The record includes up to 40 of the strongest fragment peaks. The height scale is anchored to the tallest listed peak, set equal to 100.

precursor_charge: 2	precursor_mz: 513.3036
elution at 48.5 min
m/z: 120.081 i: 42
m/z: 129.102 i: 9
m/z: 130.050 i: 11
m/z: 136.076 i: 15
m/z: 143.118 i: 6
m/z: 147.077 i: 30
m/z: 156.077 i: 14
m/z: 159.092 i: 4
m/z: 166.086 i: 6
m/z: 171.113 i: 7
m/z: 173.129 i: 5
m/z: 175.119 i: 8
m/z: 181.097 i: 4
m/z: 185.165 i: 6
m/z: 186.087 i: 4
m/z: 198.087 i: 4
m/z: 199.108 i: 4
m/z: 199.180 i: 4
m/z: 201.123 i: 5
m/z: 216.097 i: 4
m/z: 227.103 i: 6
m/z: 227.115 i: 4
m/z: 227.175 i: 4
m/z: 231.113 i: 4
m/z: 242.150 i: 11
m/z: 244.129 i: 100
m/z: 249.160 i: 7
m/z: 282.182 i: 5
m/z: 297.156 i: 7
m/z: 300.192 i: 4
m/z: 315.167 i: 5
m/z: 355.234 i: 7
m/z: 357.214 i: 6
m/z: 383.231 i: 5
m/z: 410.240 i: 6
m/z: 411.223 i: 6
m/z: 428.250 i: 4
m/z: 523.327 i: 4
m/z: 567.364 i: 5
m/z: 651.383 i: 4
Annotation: y2 = 244.13; y1 = 147.08; y1-NH3 = 130.05; internal LQ = 242.15; b3-H2O = 297.16; internal LLQ = 355.23; y2-NH3 = 227.10; y3 = 357.21; b4-NH3 = 411.22; b4-H2O = 410.24; b3 = 315.17; internal SVL-H2O = 282.18; b4 = 428.25; internal SVL = 300.19; b2-H2O = 198.09; internal LL-CO = 199.18; b2 = 216.10; internal LL = 227.18; b6-H2O = 651.38; b5-H2O = 523.33
Hits:
1) QSVLLQLPQ [confident]
Molecular formula: C46H80N12O14
Precursor error: +0.9 ppm
Backbone bonds with an ion: 6 of 8
From protein: Prohibitin 1 (Phb1, P67778)
Organism: Mus musculus
Measured neutral mass: 1024.593 Da
Termini: one end was not made by the enzyme
Residues the ladder does not order: Q1-S2, L5-Q6

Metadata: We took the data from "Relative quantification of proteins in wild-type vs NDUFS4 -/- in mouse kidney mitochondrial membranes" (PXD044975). This one is from Mus musculus. Conditions of this sample: material: kidney mitochondrial membranes; genotype: wild type; health: healthy; time: age 4-5 weeks. Digestion was done with trypsin. Acquisition: HCD on Q Exactive HF.